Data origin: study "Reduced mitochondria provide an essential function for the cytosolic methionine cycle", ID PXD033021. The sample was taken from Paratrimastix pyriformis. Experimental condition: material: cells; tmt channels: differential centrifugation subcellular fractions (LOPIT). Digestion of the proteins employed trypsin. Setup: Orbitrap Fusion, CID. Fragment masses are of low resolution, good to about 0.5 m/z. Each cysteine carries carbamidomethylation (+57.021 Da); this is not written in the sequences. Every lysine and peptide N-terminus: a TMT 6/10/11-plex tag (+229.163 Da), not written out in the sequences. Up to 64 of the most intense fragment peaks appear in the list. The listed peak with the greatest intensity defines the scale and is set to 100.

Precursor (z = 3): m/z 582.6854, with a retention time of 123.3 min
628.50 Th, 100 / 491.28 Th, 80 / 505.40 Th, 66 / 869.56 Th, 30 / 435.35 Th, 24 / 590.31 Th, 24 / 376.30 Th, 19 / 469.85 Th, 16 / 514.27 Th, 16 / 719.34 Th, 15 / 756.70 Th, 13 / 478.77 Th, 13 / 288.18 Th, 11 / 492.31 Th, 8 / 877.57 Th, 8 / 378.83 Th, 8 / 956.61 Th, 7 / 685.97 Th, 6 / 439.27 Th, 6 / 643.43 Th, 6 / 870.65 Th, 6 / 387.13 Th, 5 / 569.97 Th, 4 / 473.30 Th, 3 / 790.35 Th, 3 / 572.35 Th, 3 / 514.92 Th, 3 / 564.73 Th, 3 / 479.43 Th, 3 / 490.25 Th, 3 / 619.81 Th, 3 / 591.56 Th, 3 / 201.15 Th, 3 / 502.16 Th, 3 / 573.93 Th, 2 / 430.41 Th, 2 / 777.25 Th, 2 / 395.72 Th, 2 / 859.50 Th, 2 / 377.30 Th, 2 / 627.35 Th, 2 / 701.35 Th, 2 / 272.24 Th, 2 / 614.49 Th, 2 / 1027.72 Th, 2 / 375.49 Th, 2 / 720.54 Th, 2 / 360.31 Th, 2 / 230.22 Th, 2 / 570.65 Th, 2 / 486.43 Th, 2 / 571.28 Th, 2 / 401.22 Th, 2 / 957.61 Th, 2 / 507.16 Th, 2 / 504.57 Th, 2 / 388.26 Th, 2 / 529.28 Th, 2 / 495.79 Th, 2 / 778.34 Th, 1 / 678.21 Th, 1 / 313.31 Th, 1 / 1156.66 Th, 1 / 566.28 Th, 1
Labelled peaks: 628.50 b10^2, 491.28 y2, 505.40 b8-H2O^2, 869.56 b6, 435.35 b6^2, 590.31 y3, 376.30 y1, 469.85 b7-H2O^2, 514.27 b8^2, 719.34 y4, 478.77 b7^2, 492.31 y2 isotope, 877.57 y6, 956.61 b7, 685.97 b11^2, 439.27 y6^2, 643.43 b4, 870.65 b6 isotope, 569.97 b9-H2O^2, 473.30 y2-H2O, 790.35 y5, 572.35 y3-H2O, 395.72 y5^2, 859.50 y6-H2O, 377.30 y1 isotope, 720.54 y4 isotope, 957.61 b7 isotope, 1156.66 b9
Proposed peptide: TVVNLISAEVDK
Conf.: secure, 99%
Alternative assignments: nothing close
Chemical formula: C72[13C]8H138N16[15N]2O24
Calculated monoisotopic mass: 1745.0340 Da
Error: +0.2 ppm
Matched intensity: 82%
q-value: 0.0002